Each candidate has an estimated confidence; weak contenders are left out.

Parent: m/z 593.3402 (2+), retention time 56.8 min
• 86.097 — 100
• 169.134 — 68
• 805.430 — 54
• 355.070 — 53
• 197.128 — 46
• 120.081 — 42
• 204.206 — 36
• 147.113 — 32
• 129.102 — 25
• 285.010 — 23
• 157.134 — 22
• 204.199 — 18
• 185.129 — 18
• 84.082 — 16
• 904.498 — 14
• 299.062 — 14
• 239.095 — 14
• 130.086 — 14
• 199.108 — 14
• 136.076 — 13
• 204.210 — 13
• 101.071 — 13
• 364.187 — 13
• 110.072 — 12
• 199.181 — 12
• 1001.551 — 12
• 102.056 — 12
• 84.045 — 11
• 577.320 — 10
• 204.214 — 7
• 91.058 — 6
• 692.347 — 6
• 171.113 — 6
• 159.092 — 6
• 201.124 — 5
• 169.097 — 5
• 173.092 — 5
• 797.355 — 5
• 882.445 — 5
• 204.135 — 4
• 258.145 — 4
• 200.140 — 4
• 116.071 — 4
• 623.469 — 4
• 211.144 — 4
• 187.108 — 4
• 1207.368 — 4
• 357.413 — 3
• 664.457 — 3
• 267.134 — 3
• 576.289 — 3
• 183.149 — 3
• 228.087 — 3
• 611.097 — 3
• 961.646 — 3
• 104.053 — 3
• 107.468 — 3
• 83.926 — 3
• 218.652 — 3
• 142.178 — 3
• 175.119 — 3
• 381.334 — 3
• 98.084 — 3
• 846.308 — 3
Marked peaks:
147.113	y_1
577.320	y_5
692.347	y_6
805.430	y_7
904.498	y_8
1001.551	y_9
185.129	b_2
129.102	y_1-H2O
130.086	y_1-NH3
157.134	a_2
84.045	Imm-E-H2O
84.082	Imm-K-NH3
86.097	Imm-L/I
102.056	Imm-E
Best match: IAPVLDESTIK (prob. 99%)
PTMs: none
Calculated monoisotopic mass: 1184.6653 Da
Precursor error: +0.5 ppm
Matched intensity: 39%
Bonds covered: 6 of 10
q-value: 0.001
Residues the ladder does not order: I1-A2, E7-I10

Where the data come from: The proteins were cleaved with trypsin. Instrument for these spectra: Q Exactive.